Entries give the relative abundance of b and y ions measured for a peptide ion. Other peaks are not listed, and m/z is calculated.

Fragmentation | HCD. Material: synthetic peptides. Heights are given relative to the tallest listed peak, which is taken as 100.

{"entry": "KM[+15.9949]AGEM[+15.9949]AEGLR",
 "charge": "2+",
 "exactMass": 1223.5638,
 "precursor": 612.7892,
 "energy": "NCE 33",
 "mz": [175.119, 276.138, 288.203, 345.224, 347.175, 404.196, 439.705, 474.267, 475.224, 533.239, 545.304, 692.340, 821.382, 878.404, 880.354, 937.375, 949.441, 1050.459, 1096.476],
 "intensity": [29, 27, 2, 42, 8, 1, 3, 11, 4, 5, 23, 18, 9, 40, 5, 2, 100, 2, 37],
 "assignment": ["y1", "b2", "y2", "y3", "b3", "b4", "y8++", "y4", "y9++", "b5", "y5", "y6", "y7", "y8", "b8", "b9", "y9", "b10", "y10"]}

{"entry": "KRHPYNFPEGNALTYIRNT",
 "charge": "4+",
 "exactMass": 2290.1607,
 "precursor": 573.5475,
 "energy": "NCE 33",
 "mz": [120.066, 211.635, 252.150, 285.203, 333.682, 341.693, 384.206, 390.210, 390.533, 398.714, 409.540, 422.262, 447.555, 471.234, 472.248, 503.294, 520.775, 542.611, 585.296, 613.807, 666.357, 670.828, 682.378, 706.347, 762.889, 767.405, 796.421, 805.402, 813.413, 880.489, 943.490],
 "intensity": [8, 1, 1, 5, 6, 7, 4, 24, 1, 9, 1, 10, 2, 8, 31, 47, 7, 6, 21, 30, 65, 92, 3, 95, 13, 100, 6, 3, 3, 8, 8],
 "assignment": ["y1", "b3++", "y4++", "b2", "y5++", "b5++", "y6++", "y3", "b9+++", "b6++", "b10+++", "b3", "b11+++", "b12+++", "b7++", "y4", "b8++", "b14+++", "b9++", "b10++", "y5", "b11++", "b5", "b12++", "b13++", "y6", "b6", "y14++", "b14++", "y7", "b7"]}

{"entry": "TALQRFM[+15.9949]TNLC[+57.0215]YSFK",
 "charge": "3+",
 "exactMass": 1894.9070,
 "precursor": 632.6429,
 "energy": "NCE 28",
 "mz": [147.113, 173.092, 285.672, 286.176, 294.181, 352.657, 359.206, 381.213, 409.199, 432.723, 540.269, 544.277, 570.336, 596.811, 704.307, 717.404, 741.847, 805.876, 817.391, 862.418, 864.440, 897.937, 931.434, 965.487, 1032.482, 1079.530],
 "intensity": [6, 46, 1, 6, 5, 1, 1, 7, 1, 3, 2, 8, 3, 2, 17, 2, 14, 46, 11, 100, 5, 17, 6, 1, 7, 2],
 "assignment": ["y1", "b2", "b5++", "b3", "y2", "y5++", "b6++", "y3", "y6++", "b7++", "b9++", "y4", "b5", "b10++", "y5", "b6", "y11++", "y12++", "y6", "y13++", "b7", "y14++", "y7", "b8", "y8", "b9"]}

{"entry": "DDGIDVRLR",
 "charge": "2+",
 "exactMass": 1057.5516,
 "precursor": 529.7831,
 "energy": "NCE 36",
 "mz": [175.119, 231.061, 272.190, 288.083, 288.203, 329.703, 386.245, 401.167, 414.756, 444.304, 472.270, 516.194, 543.373, 658.399, 771.363, 828.505, 884.447],
 "intensity": [17, 12, 100, 18, 7, 6, 1, 2, 88, 2, 33, 2, 5, 7, 4, 1, 1],
 "assignment": ["y1", "b2", "y4++", "b3", "y2", "y5++", "y6++", "b4", "y7++", "y3", "y8++", "b5", "y4", "y5", "b7", "y7", "b8"]}

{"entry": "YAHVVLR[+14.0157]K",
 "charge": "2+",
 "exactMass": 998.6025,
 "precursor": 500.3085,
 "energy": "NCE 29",
 "mz": [235.108, 317.230, 372.167, 383.258, 418.777, 427.256, 430.314, 471.235, 529.382, 570.303, 628.450, 765.509, 836.547],
 "intensity": [3, 2, 31, 100, 22, 5, 7, 8, 34, 2, 39, 10, 2],
 "assignment": ["b2", "y2", "b3", "y6++", "y7++", "b7++", "y3", "b4", "y4", "b5", "y5", "y6", "y7"]}

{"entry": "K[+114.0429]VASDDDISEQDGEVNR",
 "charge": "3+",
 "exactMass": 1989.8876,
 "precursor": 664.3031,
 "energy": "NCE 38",
 "mz": [175.119, 289.162, 342.214, 388.230, 409.194, 413.251, 423.185, 500.283, 517.273, 523.243, 574.294, 615.310, 689.321, 730.337, 817.380, 845.364, 946.422, 958.448, 1033.454, 1045.480, 1146.539],
 "intensity": [19, 19, 20, 35, 1, 22, 2, 6, 9, 3, 100, 6, 64, 9, 43, 54, 18, 7, 34, 2, 1],
 "assignment": ["y1", "y2", "b2", "y3", "y7++", "b3", "b7++", "b4", "y4", "b9++", "y5", "b5", "y6", "b6", "y7", "b7", "y8", "b8", "y9", "b9", "y10"]}

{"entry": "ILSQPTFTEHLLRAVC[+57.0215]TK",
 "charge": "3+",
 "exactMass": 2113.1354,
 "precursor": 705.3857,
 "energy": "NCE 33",
 "mz": [147.113, 227.175, 248.160, 314.207, 408.191, 549.316, 578.297, 613.837, 664.361, 734.398, 737.895, 788.419, 836.946, 847.482, 944.491, 960.566, 1001.033, 1097.625, 1226.667, 1327.715, 1672.884],
 "intensity": [17, 34, 4, 4, 12, 4, 4, 7, 8, 8, 10, 11, 100, 6, 22, 4, 6, 11, 4, 9, 4],
 "assignment": ["y1", "b2", "y2", "b3", "y3", "y9++", "y5", "y10++", "y11++", "y6", "y12++", "y13++", "y14++", "y7", "y16++", "y8", "y17++", "y9", "y10", "y11", "y14"]}

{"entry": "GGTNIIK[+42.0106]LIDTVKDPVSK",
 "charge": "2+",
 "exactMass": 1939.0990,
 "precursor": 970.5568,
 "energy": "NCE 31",
 "mz": [147.113, 216.098, 234.145, 330.141, 430.266, 443.225, 545.293, 556.309, 673.388, 692.906, 726.414, 749.448, 772.456, 839.499, 873.504, 988.531, 1101.615, 1214.699, 1384.805, 1497.889, 1510.848],
 "intensity": [7, 14, 34, 21, 100, 45, 17, 18, 21, 5, 21, 6, 5, 20, 22, 39, 45, 48, 47, 25, 14],
 "assignment": ["y1", "b3", "y2", "b4", "y4", "b5", "y5", "b6", "y6", "y12++", "b7", "y13++", "y7", "b8", "y8", "y9", "y10", "y11", "y12", "y13", "b14"]}

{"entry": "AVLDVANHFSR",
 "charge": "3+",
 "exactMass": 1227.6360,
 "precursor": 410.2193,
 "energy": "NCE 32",
 "mz": [171.113, 175.119, 262.151, 273.643, 330.664, 366.183, 399.224, 409.219, 415.717, 473.230, 529.773, 546.278, 660.321, 731.358, 830.427, 945.454],
 "intensity": [52, 19, 22, 25, 22, 42, 3, 48, 40, 38, 18, 49, 66, 100, 33, 33],
 "assignment": ["b2", "y1", "y2", "y4++", "y5++", "y6++", "b4", "y3", "y7++", "y8++", "y9++", "y4", "y5", "y6", "y7", "y8"]}

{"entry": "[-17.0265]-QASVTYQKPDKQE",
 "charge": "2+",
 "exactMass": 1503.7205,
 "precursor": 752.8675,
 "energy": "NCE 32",
 "mz": [270.108, 276.119, 369.177, 404.214, 470.225, 518.259, 568.783, 616.294, 679.341, 744.389, 872.447, 1035.510, 1101.521, 1136.558, 1229.616],
 "intensity": [13, 17, 45, 20, 90, 11, 35, 100, 29, 74, 24, 42, 15, 46, 14],
 "assignment": ["b3", "y2", "b4", "y3", "b5", "y8++", "y9++", "y5", "b12++", "y6", "y7", "y8", "b10", "y9", "b11"]}

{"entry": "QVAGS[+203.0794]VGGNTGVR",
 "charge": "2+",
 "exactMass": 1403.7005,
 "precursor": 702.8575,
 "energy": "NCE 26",
 "mz": [175.119, 228.134, 299.171, 331.209, 380.209, 525.265, 546.299, 603.321, 660.342, 759.411, 1106.544, 1177.581],
 "intensity": [4, 54, 17, 4, 2, 8, 3, 19, 100, 36, 10, 28],
 "assignment": ["y1", "b2", "b3", "y3", "y8++", "y9++", "y5", "y6", "y7", "y8", "y10", "y11"]}

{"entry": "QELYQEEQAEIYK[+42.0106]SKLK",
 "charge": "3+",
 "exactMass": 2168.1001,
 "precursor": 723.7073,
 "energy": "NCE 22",
 "mz": [147.113, 258.108, 260.197, 371.193, 404.750, 475.324, 525.813, 534.256, 561.332, 625.361, 645.429, 689.882, 754.404, 808.493, 818.433, 899.965, 920.400, 921.577, 956.507, 1021.028, 1050.619, 1121.656],
 "intensity": [2, 19, 2, 9, 1, 2, 2, 4, 2, 2, 2, 22, 63, 9, 100, 61, 2, 4, 48, 5, 2, 4],
 "assignment": ["y1", "b2", "y2", "b3", "y6++", "y4", "y8++", "b4", "y9++", "y10++", "y5", "y11++", "y12++", "y6", "y13++", "y14++", "b7", "y7", "y15++", "y16++", "y8", "y9"]}

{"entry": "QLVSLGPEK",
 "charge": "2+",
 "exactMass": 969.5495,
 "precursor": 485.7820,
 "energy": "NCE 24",
 "mz": [147.113, 242.150, 315.676, 341.218, 365.211, 373.208, 430.230, 543.314, 630.346, 729.414, 842.498],
 "intensity": [8, 17, 3, 7, 15, 8, 69, 26, 100, 74, 6],
 "assignment": ["y1", "b2", "y6++", "b3", "y7++", "y3", "y4", "y5", "y6", "y7", "y8"]}

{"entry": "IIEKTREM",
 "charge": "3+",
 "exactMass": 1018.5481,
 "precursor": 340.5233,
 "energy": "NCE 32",
 "mz": [150.058, 332.676, 371.235, 435.202, 453.739, 536.250, 664.345, 793.387],
 "intensity": [12, 10, 3, 21, 6, 94, 100, 87],
 "assignment": ["y1", "y5++", "b6++", "y3", "y7++", "y4", "y5", "y6"]}